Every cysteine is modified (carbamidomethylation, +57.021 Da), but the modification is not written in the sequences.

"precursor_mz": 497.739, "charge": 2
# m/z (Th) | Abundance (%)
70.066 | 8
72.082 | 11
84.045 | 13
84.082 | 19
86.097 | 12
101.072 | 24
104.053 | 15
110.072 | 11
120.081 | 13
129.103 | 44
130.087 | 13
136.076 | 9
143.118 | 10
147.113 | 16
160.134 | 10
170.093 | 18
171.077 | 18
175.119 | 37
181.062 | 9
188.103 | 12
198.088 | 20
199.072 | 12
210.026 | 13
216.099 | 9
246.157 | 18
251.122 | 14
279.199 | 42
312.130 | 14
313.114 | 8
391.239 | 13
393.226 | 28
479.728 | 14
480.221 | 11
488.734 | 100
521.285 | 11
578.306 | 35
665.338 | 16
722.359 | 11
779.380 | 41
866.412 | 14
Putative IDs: {"QSGGSGQFAR": "99%"}
Mods: none; Calculated monoisotopic mass: 993.4628 Da; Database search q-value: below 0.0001; Organism: Ectocarpus siliculosus; Observed mass: 993.463 Da; Residues the ladder does not order: none
What each peak is: 84.045 Q-NH3 immonium | 101.072 a1 | 120.081 F immonium | 175.119 y1 | 188.103 a2 | 198.088 b2-H2O | 199.072 b2-NH3 | 216.099 b2 | 246.157 y2 | 312.130 b4-H2O | 313.114 b4-NH3 | 393.226 y3 | 488.734 precursor-H2O^2 | 521.285 y4 | 578.306 y5 | 665.338 y6 | 722.359 y7 | 779.380 y8 | 866.412 y9

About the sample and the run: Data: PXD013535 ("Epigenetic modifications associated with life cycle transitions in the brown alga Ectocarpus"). The sample derives from Ectocarpus siliculosus. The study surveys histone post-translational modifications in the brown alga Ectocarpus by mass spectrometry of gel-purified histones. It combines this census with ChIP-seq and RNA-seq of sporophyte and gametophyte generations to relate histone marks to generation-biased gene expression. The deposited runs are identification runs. The sample: strain: Ec32; material: histones from isolated nuclei; extract: acid-extracted histones, SDS-PAGE gel band, protease digest. Digestion of the proteins employed trypsin. MS/MS on Q Exactive HF-X, fragmentation by HCD.